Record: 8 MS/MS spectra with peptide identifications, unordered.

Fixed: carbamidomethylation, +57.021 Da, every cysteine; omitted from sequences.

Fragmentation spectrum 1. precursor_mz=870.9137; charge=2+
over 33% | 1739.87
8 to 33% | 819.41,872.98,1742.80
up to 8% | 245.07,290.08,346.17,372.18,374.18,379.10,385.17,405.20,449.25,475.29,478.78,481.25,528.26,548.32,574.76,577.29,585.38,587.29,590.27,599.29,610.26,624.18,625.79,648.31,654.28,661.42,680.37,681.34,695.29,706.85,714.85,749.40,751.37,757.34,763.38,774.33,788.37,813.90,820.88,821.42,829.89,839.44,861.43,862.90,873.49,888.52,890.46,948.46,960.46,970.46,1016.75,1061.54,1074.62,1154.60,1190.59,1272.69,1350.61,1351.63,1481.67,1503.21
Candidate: NLYCELEELQHHR [fairly confident]
Explained peaks:
819.41	y6
577.29	y4
1061.54	y8
1190.59	y9
757.34	y11²⁺
1350.61	y10
948.46	y7
587.29	y9-NH3²⁺

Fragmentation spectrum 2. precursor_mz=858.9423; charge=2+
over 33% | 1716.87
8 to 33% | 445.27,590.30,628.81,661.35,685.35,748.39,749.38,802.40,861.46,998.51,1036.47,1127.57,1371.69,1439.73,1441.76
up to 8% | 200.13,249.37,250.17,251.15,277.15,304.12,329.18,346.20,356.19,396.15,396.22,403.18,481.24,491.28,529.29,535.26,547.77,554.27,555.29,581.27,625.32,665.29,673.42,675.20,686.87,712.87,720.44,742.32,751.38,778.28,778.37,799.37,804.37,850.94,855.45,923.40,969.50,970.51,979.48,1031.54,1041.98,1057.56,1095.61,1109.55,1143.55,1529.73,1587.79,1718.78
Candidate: LYALEEHLSSEVQAK [confident]
Explained peaks:
1716.87	p
445.27	y4
861.46	y8
998.51	y9
748.39	y7
628.81	y11²⁺
802.40	y14²⁺
1127.57	y10
685.35	y12²⁺
1371.69	b12
661.35	y6
555.29	y10-H2O²⁺
403.18	internal-SSEV
329.18	y3-NH3
1143.55	b10
969.50	b8
1109.55	y10-H2O
277.15	b2
396.15	internal-EEH
346.20	y3

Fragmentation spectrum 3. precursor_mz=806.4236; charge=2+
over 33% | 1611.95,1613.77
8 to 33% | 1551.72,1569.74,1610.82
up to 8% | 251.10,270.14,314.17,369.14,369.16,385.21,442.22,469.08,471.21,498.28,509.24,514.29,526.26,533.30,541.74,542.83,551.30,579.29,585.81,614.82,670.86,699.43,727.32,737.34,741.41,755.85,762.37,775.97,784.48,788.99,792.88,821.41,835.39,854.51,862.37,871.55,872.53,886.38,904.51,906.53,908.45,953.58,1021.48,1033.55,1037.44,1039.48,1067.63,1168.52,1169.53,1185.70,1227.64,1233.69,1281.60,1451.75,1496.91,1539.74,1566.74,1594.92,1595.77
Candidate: AAELGHELSMEILAK [fairly confident]
Explained peaks:
1169.53	b11+i
1168.52	b11
821.41	b8
1281.60	b12
670.86	y12²⁺
1021.48	b10-H2O
1227.64	y11
442.22	b5
585.81	y10²⁺
904.51	y8
908.45	b9
1039.48	b10
385.21	b4
1033.55	y9
1451.75	y13-H2O
579.29	b6

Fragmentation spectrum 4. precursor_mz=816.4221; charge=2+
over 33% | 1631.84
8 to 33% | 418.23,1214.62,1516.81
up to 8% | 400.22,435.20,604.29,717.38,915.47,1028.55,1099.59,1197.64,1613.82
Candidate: DYRPQVGVIADPSSK [fairly confident]
Explained peaks:
1631.84	p
418.23	y4
1214.62	b11
1516.81	y14
915.47	b8
1099.59	b10
1028.55	b9
604.29	y6
435.20	b3
1197.64	y12
717.38	y7
400.22	y4-H2O

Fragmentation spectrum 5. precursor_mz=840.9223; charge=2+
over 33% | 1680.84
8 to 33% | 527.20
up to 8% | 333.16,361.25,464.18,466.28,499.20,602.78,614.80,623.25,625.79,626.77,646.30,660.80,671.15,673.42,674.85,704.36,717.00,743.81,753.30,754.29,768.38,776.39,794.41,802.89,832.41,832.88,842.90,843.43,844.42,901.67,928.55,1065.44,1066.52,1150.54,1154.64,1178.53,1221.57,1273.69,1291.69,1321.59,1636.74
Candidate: SNMGHPEPASGLAALTK [fairly confident]
Explained peaks:
1680.84	p
527.20	b5
1154.64	y12
832.41	p-NH3²⁺
361.25	y3
1291.69	y13
753.30	b7
928.55	y10
673.42	y7
660.80	b14²⁺
1273.69	y13-H2O
1065.44	b11
1178.53	b12

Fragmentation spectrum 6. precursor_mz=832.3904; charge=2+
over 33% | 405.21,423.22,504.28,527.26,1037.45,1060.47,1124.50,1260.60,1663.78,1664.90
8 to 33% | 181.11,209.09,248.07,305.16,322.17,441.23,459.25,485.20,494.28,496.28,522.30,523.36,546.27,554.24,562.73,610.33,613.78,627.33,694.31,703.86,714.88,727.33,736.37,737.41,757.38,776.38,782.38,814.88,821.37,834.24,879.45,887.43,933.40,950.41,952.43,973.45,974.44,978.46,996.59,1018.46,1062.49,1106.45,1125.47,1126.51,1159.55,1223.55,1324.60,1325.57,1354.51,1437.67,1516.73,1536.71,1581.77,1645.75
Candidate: EPITVSSEQM[+15.9949]SHFR [confident]
Explained peaks:
423.22	b4-H2O
1663.78	p
1260.60	y11-CH4SO
1124.50	y9
1037.45	y8
1324.60	y11
546.27	y4
821.37	y6
973.45	y8-CH4SO
1223.55	y10
950.41	y7
1325.57	b12-NH3
1516.73	y13-H2O
1106.45	y9-H2O
627.33	b6
562.73	y9²⁺
305.16	y2-NH3
757.38	y6-CH4SO
459.25	y3
522.30	b5-H2O
933.40	y7-NH3
441.23	b4
1159.55	y10-CH4SO
209.09	b2-H2O
1437.67	y12

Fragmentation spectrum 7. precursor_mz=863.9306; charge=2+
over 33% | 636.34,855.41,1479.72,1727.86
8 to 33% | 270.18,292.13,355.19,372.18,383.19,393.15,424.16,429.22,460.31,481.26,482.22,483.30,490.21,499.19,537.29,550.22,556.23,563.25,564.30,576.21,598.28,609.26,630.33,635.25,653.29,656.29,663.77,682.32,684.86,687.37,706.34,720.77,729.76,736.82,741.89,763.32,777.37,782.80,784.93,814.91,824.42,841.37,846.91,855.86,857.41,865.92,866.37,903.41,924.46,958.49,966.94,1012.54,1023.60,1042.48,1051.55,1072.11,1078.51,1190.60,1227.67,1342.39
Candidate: [-17.0265]-QASLADSLNHAVGFASR [fairly confident]
Explained peaks:
855.41	p-NH3²⁺
636.34	y6
537.29	y5
656.29	b7
1190.60	b12
958.49	y9
383.19	b4

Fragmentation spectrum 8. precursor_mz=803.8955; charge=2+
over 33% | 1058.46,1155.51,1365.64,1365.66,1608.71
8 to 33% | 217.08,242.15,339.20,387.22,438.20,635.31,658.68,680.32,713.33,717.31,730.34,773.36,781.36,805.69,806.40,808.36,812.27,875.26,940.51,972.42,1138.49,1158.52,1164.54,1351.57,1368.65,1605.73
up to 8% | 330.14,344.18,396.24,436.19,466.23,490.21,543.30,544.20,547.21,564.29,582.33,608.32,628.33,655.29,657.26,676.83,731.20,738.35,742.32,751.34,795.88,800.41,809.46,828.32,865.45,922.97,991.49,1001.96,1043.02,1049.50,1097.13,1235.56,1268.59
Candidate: IQPLPSYEDQNFR [confident]
Explained peaks:
1155.51	y9
1365.64	y11
1058.46	y8
339.20	b3
242.15	b2
1138.49	y9-NH3
808.36	y6
564.29	y4
738.35	y12-H2O²⁺
1268.59	y10

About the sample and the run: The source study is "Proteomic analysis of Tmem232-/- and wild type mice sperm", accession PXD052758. The sample originates from Mus musculus. The study asks how loss of the transmembrane protein TMEM232 causes immotile, malformed sperm and male infertility in mice. Sperm from caudal epididymides of three Tmem232 knockout and three wild-type adult mice were compared by TMT-labelled quantitative proteomics. The protease used was trypsin. Measurements were performed with timsTOF Pro as the instrument. The peak lists were processed by MaxQuant, which moves fragments of known charge to their 1+ m/z.